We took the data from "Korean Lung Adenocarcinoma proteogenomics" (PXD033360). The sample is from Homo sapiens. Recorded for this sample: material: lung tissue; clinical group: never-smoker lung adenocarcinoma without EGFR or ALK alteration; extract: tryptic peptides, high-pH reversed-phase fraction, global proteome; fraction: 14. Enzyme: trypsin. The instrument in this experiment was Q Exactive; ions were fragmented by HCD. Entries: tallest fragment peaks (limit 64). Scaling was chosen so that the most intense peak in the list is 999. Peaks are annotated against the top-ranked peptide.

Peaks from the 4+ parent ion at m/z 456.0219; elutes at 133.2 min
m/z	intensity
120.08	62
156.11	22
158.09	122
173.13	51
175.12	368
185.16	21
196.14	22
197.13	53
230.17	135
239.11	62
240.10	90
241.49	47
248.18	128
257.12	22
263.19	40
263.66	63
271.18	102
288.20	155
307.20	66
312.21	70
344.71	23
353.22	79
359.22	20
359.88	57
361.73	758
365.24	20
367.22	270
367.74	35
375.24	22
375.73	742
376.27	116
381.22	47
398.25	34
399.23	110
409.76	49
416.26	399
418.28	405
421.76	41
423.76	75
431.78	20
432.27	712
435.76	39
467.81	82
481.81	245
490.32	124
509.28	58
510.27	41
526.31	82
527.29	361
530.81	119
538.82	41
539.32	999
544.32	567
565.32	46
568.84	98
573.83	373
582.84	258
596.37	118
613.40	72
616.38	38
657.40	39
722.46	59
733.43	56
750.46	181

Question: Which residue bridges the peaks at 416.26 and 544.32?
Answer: The gap amounts to 128.06; the matching residue is glutamine (Q) at residue mass 128.06.

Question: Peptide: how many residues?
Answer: The peptide is 13 residues long.

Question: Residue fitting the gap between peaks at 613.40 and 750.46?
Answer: Peak-to-peak difference 137.06; matches histidine (H), residue mass 137.06.

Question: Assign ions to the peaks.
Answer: 158.09 (y1-NH3), 175.12 (y1), 230.17 (intact tag), 257.12 (int(QQ)), 271.18 (y2-NH3), 288.20 (y2), 307.20 (b3++), 359.88 (b7+++), 367.22 (b4-NH3++), 375.73 (b4++), 398.25 (y3-H2O), 399.23 (y3-NH3), 416.26 (y3), 423.76 (b5-NH3++), 432.27 (b5++), 481.81 (b6++), 526.31 (y4-H2O), 527.29 (y4-NH3), 530.81 (b7-NH3++), 539.32 (b7++), 544.32 (y4), 573.83 (b8-H2O++), 582.84 (b8++), 596.37 (b3-NH3), 613.40 (b3), 657.40 (y5), 722.46 (a4), 733.43 (b4-NH3), 750.46 (b4)

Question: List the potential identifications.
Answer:
1. (tmt)-RLNHLVDSLQQLR [very high]

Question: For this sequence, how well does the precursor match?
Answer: The error is +0.1 ppm relative to the theoretical m/z of 456.0219.